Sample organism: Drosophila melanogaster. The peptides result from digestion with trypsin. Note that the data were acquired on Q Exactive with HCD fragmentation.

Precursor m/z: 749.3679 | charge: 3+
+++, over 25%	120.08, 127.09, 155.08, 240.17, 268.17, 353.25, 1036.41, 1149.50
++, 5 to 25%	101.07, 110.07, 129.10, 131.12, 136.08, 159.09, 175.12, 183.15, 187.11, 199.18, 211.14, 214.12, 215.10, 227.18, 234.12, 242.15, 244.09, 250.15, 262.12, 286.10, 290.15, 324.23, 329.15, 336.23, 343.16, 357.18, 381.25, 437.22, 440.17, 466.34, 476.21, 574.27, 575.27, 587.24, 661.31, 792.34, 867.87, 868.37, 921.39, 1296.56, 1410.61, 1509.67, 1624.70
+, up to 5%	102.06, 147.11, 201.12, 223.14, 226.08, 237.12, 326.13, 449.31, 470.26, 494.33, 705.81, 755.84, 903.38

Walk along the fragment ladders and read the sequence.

The precursor at m/z 749.3679, charge 3+, has a neutral mass of 2245.082 Da.

y ions, from the C-terminus, starting at water plus a proton (19.018):
y1 175.12: +156.10 = R
y2 290.15: +115.03 = D
y3 437.22: +147.07 = F
y4 574.27: +137.05 = H
y5 661.31: +87.04 = S
y6 792.34: +131.03 = M
y7 921.39: +129.05 = E
y8 1036.41: +115.02 = D
y9 1149.50: +113.09 = L/I
y10 1296.56: +147.06 = F
y11 1410.61: +114.05 = N
y12 1509.67: +99.06 = V
y13 1624.70: +115.03 = D
Intact peptide (MH+) less the final y ion: 621.39 = a gap of unknown composition

b series read N-terminus first; origin at a proton (1.007):
b2 155.08: +154.07 = a gap consistent with G + P
b3 268.17: +113.09 = L/I
b4 381.25: +113.08 = L/I
b5 494.33: +113.08 = L/I

From b 494.33, y 1624.70 and the neutral mass: 128.07 = Q

The steps fix [gap 154.07]LLLQDVNFLDEMSHFDR, where a mass stands for residues that they leave open. Read L as L or I.

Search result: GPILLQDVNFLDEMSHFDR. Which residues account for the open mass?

- GP: calculated 154.074, observed 154.07
The whole peptide comes to 2245.084 Da, against 2245.082 measured.

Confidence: 99%
Annotated peaks:
ion	m/z
y1	175.12
y2	290.15
y3	437.22
y4	574.27
y5	661.31
y6	792.34
y7	921.39
y8	1036.41
y9	1149.50
y10	1296.56
y11	1410.61
y11^2	705.81
y12	1509.67
y13	1624.70
b2	155.08
b3	268.17
b4	381.25
b5	494.33
y7-H2O	903.38
y14-H2O^2	867.87
y14-NH3^2	868.37
b3-H2O	250.15
a2	127.09
a3	240.17
a4	353.25
a5	466.34
internal PI-CO	183.15
internal DV-CO	187.11
internal IL-CO	199.18
internal PI	211.14
internal VN	214.12
internal DV	215.10
internal IL	227.18
internal NF-CO	234.12
internal LQ	242.15
internal QD	244.09
internal NF	262.12
internal PIL	324.23
internal DVN	329.15
internal QDV	343.16
internal LQD	357.18
internal LLQD	470.26
internal DVNF	476.21
imm(Q)	101.07
imm(E)	102.06
imm(H)	110.07
imm(F)	120.08